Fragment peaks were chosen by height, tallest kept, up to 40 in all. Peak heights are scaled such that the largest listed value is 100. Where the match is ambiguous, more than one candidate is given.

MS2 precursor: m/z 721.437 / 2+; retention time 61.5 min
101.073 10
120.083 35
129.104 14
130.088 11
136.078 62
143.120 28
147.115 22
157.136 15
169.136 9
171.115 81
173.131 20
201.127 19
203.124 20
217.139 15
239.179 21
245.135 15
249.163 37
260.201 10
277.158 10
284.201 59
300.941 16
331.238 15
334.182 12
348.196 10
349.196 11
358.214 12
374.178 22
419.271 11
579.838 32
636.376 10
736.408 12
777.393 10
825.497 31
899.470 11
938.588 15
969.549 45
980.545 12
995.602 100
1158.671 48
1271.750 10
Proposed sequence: VALYGIDH[Oxidation]LIALK, 70%
Observed mass: 1440.859 Da
Labelled peaks: 995.602: y9; 171.115: b2; 136.078: immonium Y; 284.201: b3; 1158.671: y10; 249.163: LY-CO internal; 579.838: y10^2; 825.497: y7; 143.120: a2; 147.115: y1; 331.238: y3; 938.588: y8; 129.104: y1-H2O; 334.182: LYG internal; 130.088: y1-NH3; 260.201: y2; 348.196: ALY internal; 636.376: y11^2; 1271.750: y11; 277.158: LY internal

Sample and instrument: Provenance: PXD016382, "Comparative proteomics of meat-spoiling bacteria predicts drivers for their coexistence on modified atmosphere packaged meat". Sample conditions: material: bacterial cells; medium: meat simulation medium; time: exponential growth phase. Proteins were proteolysed with trypsin. The peptide ions were fragmented by HCD; the mass spectrometer was Q Exactive HF-X.